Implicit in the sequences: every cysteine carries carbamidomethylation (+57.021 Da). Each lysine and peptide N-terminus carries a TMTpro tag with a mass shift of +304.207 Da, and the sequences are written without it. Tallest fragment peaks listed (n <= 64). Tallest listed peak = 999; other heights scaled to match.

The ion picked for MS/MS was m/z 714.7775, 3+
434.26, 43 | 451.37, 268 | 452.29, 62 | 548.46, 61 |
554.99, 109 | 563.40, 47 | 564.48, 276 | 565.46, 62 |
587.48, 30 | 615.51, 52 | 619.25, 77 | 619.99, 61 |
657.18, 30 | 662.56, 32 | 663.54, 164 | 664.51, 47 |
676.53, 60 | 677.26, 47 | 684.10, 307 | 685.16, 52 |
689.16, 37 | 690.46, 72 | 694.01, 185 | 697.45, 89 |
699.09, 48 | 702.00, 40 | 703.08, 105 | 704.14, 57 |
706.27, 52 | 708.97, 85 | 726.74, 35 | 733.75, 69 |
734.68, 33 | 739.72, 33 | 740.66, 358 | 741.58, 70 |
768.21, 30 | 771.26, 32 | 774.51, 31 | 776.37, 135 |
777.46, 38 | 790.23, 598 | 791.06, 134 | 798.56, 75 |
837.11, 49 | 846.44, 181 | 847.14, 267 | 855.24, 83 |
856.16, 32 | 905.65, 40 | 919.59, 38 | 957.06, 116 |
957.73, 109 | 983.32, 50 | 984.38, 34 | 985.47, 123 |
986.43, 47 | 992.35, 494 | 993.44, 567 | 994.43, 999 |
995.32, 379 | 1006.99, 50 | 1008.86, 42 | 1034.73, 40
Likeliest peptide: EELKEELVLK - confident, 99%
Modifications: only the fixed ones; Elemental formula: C79[13C]21H171N15[15N]6O28; Mass error: -1.0 ppm; Share of listed intensity explained: 34%; Backbone bonds with an ion: 9 of 9; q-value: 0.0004; Protein's organism: Homo sapiens; Precursor neutral mass: 2141.311 Da; Order taken from the database: none
What each peak is:
mz,ion
451.37,y_1
452.29,y_1 13C
554.99,b_4^2
563.40,b_2
564.48,y_2
565.46,y_2 13C
663.54,y_3
664.51,y_3 13C
676.53,b_3
684.10,b_6^2
708.97,prec-H2O^3
740.66,b_7^2
776.37,y_4
777.46,y_4 13C
790.23,b_8^2
855.24,y_9^2
905.65,y_5
1034.73,y_6

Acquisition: The biological source of the sample is Homo sapiens. Conditions of this sample: strain: HEK293A; material: cells; extract: streptavidin pulldown of biotinylated proteins; multiplexed conditions: Galphaq(Q209L)-TurboID, Galphaq(wild type)-TurboID, TurboID-CaaX control. The digest was prepared with trypsin. Setup: Orbitrap Fusion, CID. Fragment masses are of low resolution, good to about 0.5 m/z.